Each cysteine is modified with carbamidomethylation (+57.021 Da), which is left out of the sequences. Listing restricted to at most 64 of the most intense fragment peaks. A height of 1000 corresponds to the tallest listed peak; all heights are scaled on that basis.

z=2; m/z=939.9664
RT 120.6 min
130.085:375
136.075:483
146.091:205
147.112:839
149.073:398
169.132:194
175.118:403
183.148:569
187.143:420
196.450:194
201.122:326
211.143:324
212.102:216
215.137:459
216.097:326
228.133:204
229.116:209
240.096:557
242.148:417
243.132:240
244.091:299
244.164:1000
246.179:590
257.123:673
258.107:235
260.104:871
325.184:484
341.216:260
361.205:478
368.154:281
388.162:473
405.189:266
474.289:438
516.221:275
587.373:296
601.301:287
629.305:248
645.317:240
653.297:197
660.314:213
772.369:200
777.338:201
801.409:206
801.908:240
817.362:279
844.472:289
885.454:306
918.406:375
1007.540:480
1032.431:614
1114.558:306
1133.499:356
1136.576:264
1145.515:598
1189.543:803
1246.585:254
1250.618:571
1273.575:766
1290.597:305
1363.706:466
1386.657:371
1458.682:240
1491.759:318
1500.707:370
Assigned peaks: 147.112 (y1), 246.179 (y2), 361.205 (y3), 474.289 (y4), 587.373 (y5), 844.472 (y7), 1007.540 (y8), 1136.576 (y9), 1250.618 (y10), 1363.706 (y11), 1491.759 (y12), 260.104 (b2), 388.162 (b3), 516.221 (b4), 629.305 (b5), 130.085 (y1-NH3), 801.409 (y13-H2O++), 1500.707 (b12-H2O), 136.075 (Imm-Y), 801.908 (y13-H2O++ isotope)
Best match: MQQQLNEYEQLLDVK, 99%
Error: -0.6 ppm
Explained intensity: 35%
Protein match: Lamin B1 (LMNB1, A0A671VN47)
Position in protein: 353-367
Protein's organism: Sparus aurata
Neutral mass: 1877.918 Da

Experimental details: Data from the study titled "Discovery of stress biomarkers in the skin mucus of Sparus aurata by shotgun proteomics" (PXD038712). The sample comes from Sparus aurata. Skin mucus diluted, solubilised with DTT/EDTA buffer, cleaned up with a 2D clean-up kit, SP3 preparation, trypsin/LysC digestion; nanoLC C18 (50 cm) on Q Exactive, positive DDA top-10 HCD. Sample details: material: skin mucus; treatment: hypoxia. Cleavage enzyme: trypsin. The measurements were made on Q Exactive.